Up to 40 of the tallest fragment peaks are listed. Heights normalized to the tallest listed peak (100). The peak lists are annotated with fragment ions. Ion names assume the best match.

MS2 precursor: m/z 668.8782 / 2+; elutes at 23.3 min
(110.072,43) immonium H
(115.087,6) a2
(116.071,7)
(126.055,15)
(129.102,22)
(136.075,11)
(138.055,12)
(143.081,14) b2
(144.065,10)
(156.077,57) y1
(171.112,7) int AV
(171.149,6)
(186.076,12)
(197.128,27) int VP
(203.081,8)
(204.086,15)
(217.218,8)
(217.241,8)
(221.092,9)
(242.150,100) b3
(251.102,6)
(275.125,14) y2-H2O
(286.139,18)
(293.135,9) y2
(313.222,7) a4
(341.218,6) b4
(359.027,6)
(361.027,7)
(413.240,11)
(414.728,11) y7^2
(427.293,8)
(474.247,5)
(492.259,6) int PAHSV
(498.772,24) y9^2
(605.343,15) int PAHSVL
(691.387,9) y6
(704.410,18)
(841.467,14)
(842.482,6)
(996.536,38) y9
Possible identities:
1. AAVVPAHSVLVHH (confident)
Modifications: none; Bond coverage: 7 of 12; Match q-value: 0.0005; Protein: Uncharacterized protein (HERILL_LOCUS7551, A0A7R8URD4); Position in protein: 87-99; Taxon: Hermetia illucens; Observed mass: 1335.742 Da; Order not shown by the fragments: P5-A6, S8-V11

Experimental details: The sample material stems from Hermetia illucens. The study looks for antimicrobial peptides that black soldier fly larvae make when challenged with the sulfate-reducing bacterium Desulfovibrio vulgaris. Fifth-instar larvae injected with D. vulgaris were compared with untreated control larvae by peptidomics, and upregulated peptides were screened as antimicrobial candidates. Conditions of this sample: material: whole larvae; time: fifth-instar larvae, 24 h after challenge; treatment: untreated control; extract: 8 M urea lysate, ultrafiltration filtrate (peptides). Prep note: protease digestion skipped. The mass spectrometer used was Q Exactive HF-X, with HCD as the fragmentation method.